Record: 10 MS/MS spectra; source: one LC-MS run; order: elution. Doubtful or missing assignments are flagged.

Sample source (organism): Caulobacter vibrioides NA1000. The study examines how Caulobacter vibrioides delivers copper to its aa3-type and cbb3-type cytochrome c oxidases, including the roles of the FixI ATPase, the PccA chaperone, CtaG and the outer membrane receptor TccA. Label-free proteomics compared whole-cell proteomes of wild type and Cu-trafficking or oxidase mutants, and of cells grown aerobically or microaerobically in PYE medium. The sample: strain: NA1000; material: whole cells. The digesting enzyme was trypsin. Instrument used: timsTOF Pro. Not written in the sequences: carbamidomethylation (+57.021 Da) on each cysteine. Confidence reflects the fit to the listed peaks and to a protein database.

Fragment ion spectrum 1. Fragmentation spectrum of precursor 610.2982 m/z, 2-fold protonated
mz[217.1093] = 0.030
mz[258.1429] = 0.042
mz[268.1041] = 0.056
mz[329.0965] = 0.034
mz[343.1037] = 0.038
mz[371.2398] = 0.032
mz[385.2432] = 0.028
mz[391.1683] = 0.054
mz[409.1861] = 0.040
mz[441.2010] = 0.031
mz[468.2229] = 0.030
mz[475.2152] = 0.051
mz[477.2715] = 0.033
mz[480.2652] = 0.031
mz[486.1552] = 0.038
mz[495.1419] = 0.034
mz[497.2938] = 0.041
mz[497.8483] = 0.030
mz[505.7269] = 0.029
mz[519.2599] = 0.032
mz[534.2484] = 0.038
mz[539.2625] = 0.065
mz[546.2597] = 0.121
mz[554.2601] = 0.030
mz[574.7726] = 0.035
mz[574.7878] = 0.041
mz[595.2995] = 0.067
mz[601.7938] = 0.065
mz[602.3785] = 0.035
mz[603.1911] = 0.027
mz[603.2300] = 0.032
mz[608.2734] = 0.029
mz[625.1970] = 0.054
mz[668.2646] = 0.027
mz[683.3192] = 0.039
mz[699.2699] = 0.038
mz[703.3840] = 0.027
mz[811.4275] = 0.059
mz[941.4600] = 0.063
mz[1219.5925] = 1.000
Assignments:
497.29,y4
811.43,y8
539.26,y10++
574.79,y11++
409.19,b4
608.27,b7
480.27,y4-NH3
595.30,y5-NH3
391.17,b4-H2O
601.79,precursor-NH3++
1219.59,precursor
Candidates:
* AAHEAAGN[+0.9840]GHRK (leaning)

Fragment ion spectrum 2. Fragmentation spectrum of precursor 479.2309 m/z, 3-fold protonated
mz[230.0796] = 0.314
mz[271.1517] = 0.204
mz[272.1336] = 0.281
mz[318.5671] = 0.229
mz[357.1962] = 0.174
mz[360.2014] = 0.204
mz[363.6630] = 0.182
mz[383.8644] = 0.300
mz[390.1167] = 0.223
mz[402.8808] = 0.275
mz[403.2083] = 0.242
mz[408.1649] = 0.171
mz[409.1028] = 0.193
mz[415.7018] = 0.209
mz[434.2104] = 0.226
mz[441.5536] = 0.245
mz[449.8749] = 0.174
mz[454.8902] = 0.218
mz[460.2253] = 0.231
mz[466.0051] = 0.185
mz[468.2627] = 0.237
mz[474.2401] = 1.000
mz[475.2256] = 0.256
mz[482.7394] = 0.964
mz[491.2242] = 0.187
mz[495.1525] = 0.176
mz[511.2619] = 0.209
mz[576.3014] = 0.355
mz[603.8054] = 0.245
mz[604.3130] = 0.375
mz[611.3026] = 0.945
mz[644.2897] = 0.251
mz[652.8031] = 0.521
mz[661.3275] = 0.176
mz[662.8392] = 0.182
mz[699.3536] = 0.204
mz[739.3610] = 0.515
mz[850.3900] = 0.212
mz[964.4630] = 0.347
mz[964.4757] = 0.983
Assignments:
360.20,y3
474.24,y4
611.30,y5
739.36,y6
434.21,y7++
964.48,y8
482.74,y8++
603.81,y11++
661.33,y12++
460.23,y13+++
230.08,b3
271.15,y2-H2O
272.13,y2-NH3
850.39,y7-NH3
652.80,y12-NH3++
Candidates:
* GGN[+0.9840]GGKPQQHNANR (fairly confident)

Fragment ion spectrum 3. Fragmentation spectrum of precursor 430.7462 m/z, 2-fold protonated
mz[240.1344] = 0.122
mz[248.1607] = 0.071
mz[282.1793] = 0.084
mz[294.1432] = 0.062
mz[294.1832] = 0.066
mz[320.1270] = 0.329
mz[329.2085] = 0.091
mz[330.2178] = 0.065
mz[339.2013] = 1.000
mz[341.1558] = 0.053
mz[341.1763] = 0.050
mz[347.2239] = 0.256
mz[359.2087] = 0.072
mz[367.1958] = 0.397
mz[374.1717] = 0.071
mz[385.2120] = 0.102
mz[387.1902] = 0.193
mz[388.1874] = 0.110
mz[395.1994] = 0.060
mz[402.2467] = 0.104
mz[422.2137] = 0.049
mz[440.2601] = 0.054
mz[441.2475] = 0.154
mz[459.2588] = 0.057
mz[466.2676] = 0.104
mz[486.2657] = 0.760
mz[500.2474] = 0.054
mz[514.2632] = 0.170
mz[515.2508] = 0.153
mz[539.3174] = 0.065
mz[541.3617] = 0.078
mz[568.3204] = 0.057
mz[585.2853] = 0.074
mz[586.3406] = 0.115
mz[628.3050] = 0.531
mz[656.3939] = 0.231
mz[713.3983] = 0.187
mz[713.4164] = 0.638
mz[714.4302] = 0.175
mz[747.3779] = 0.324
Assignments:
248.16,y2
347.22,y3
656.39,y6
713.42,y7
514.26,b5
541.36,y5-H2O
486.27,a5
Candidates:
* FGD[-18.0106]LVVTK (tentative)

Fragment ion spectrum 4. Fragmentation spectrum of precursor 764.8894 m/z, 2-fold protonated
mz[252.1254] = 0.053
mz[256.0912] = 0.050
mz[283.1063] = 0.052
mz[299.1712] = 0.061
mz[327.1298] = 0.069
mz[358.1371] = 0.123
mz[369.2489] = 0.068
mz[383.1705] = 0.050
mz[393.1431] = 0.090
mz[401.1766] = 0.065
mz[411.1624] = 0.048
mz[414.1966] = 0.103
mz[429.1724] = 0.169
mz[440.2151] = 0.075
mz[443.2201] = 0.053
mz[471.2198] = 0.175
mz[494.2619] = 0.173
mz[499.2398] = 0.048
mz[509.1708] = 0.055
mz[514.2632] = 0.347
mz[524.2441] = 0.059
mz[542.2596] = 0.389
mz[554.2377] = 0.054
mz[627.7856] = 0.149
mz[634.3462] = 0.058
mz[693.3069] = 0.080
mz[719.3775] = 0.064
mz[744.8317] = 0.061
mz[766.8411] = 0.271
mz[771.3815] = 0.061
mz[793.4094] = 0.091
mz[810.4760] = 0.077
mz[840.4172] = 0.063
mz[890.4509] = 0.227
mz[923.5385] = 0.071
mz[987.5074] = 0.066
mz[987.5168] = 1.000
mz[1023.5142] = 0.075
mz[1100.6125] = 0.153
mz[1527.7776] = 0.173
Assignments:
793.41,y7
890.45,y8
987.52,y9
494.26,y9++
1100.61,y10
358.14,b5
429.17,b6
542.26,b7
634.35,y13-H2O++
283.11,b4-H2O
411.16,b6-H2O
524.24,b7-H2O
401.18,a6
514.26,a7
299.17,internal GGAL
Candidates:
* GAN[+0.9840]GGALPPDM[+15.9949]SLLAK (fairly confident)

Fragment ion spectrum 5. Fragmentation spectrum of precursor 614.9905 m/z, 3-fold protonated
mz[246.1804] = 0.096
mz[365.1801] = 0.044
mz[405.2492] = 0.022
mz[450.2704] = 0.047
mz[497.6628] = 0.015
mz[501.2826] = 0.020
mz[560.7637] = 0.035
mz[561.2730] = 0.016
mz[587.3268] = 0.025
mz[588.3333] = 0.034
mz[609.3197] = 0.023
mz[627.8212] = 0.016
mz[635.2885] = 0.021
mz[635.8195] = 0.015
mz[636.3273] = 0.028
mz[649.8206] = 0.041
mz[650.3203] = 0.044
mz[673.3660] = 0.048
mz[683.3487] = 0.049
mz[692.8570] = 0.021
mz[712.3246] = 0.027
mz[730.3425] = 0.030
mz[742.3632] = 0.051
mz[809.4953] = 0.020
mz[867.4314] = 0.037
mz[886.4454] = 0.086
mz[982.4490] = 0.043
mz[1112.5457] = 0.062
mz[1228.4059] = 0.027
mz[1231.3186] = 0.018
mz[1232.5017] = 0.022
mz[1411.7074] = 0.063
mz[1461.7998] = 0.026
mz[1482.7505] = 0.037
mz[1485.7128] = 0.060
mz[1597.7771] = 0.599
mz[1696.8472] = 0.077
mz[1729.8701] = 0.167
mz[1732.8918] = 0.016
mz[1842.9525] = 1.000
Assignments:
246.18,y2
683.35,y11++
1729.87,y15
365.18,b4
730.34,b7
886.45,b8
1112.55,b10
649.82,b11++
1411.71,b12
1482.75,b13
1597.78,b14
1696.85,b15
609.32,precursor-NH3+++
1842.95,precursor
712.32,internal PEWLAD
650.32,b11++ 13C
Candidates:
* ID[-18.0106]GPLHDRPEWLADVK (fairly confident)

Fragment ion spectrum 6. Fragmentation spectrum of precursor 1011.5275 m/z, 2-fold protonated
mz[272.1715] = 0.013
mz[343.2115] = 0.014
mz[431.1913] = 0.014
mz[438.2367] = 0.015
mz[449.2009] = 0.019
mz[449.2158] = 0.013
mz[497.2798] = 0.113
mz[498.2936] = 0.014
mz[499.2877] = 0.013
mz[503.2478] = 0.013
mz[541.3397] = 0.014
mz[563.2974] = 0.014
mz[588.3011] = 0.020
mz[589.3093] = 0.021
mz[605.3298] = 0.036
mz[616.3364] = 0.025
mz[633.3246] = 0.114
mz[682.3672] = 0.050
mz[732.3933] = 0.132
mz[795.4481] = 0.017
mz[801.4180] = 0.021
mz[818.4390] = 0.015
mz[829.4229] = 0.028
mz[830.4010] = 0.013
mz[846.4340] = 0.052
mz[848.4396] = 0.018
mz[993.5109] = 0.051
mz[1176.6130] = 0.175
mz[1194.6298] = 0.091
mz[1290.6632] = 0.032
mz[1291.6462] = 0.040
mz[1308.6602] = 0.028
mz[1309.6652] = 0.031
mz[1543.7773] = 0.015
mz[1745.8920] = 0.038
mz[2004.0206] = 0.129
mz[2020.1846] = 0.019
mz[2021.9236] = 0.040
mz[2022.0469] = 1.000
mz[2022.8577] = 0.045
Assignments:
272.17,y2
343.21,y3
497.28,y5
682.37,y7
795.45,y8
1176.61,y13
1290.66,y14
1745.89,y19
449.20,b4
633.32,b6
732.39,b7
846.43,b8
993.51,y11-NH3
431.19,b4-H2O
605.33,a6
818.44,a8
2022.05,precursor
Candidates:
* YLGDLAVNPS[-18.0106]GTGLGQPGAPR (tentative)
* YLGDLAVNPSGT[-18.0106]GLGQPGAPR (doubtful)

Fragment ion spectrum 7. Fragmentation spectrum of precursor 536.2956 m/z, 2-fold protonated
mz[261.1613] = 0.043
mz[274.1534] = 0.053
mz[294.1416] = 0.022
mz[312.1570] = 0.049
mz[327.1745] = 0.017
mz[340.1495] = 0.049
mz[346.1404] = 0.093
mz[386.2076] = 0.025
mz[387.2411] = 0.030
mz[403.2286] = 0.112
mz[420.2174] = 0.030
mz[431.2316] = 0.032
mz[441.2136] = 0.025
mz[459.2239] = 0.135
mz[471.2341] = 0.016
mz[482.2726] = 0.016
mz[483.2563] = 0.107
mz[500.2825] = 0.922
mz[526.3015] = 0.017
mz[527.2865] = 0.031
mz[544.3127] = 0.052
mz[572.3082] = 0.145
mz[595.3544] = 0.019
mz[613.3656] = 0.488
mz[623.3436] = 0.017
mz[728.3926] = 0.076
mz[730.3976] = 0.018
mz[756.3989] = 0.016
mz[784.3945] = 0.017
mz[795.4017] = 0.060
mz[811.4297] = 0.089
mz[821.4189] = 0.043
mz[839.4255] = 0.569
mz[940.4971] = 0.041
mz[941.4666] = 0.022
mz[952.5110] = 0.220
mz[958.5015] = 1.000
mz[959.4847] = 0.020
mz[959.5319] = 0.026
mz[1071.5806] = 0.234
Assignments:
403.23,y3
500.28,y4
613.37,y5
728.39,y6
811.43,y7
958.50,y8
261.16,b2
459.22,b4
572.31,b5
386.21,y3-NH3
482.27,y4-H2O
483.26,y4-NH3
595.35,y5-H2O
940.50,y8-H2O
941.47,y8-NH3
441.21,b4-H2O
431.23,a4
544.31,a5
527.29,precursor-H2O++
1071.58,precursor
312.16,internal T[-18.0106]DL
346.14,internal FT[-18.0106]D
Candidates:
* LFT[-18.0106]DLPLDR (fairly confident)

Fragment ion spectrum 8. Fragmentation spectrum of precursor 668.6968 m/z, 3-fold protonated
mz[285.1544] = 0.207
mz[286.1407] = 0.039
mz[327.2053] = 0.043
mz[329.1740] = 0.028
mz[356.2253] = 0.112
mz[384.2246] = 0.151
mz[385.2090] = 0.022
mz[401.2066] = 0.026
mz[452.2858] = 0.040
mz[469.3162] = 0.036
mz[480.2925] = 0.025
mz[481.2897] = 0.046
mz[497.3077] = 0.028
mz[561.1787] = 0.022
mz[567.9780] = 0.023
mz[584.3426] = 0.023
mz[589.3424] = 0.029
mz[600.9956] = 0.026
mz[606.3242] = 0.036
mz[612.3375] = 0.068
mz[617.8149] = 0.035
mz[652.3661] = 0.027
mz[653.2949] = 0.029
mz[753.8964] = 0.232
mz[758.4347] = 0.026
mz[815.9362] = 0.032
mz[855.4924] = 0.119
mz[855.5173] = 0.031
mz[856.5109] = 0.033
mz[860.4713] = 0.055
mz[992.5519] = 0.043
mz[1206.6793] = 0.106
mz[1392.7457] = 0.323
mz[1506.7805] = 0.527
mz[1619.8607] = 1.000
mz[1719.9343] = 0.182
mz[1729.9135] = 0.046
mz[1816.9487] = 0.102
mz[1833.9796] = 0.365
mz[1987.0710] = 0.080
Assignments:
758.43,y8
855.49,y9
992.55,y10
1206.68,y12
1392.75,y14
1719.93,y17
860.47,y17++
1833.98,y18
285.15,b3
384.22,b4
497.31,b5
612.34,b6
1816.95,y18-NH3
469.32,a5
584.34,a6
286.14,internal LN[+0.9840]G
327.21,internal LNV
385.21,internal VLN[+0.9840]G
Candidates:
* GLNVLN[+0.9840]GELTHPAVAEALGK (leaning)

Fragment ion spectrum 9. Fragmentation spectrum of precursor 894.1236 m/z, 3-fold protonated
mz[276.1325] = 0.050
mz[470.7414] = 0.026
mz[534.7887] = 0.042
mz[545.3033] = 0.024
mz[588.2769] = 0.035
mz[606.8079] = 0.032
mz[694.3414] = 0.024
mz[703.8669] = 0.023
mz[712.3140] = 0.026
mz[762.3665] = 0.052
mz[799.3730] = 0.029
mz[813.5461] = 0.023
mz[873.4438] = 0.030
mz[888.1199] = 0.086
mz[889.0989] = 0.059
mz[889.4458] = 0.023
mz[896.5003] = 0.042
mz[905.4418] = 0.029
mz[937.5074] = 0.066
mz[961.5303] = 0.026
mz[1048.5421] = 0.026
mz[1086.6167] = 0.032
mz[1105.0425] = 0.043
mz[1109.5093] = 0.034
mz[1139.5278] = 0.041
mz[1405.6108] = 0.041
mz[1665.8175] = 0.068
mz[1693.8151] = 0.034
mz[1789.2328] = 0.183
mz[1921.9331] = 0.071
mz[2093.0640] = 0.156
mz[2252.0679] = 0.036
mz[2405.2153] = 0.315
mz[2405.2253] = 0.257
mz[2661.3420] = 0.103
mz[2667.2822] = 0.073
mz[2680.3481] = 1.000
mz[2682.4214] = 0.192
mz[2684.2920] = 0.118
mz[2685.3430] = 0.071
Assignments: no ion series assigned
Candidates: unknown

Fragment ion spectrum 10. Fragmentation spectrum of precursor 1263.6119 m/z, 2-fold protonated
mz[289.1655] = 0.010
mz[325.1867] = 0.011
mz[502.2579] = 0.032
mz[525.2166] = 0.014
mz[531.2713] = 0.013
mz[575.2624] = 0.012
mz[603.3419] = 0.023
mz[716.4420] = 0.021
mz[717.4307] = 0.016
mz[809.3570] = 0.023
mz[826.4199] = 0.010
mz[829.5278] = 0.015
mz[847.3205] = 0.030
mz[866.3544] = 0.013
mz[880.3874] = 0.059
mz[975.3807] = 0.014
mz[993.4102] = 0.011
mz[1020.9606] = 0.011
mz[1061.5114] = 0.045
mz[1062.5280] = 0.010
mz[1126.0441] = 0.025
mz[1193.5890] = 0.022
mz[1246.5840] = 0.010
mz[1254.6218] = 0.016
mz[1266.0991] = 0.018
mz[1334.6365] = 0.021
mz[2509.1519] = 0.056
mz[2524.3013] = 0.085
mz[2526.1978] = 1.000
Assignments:
289.17,y2
531.27,y4
809.36,y6
880.39,y7
1193.59,y10
1061.51,y19++
502.26,b4
1254.62,precursor-H2O++
Candidates:
* IYQPIGDNGDFISLIAN[+0.9840]YNQNR (leaning)
* IYQPIGDNGDFISLIANYN[+0.9840]QNR (doubtful)
* IYQPIGDNGDFISLIANYNQ[+0.9840]NR (doubtful)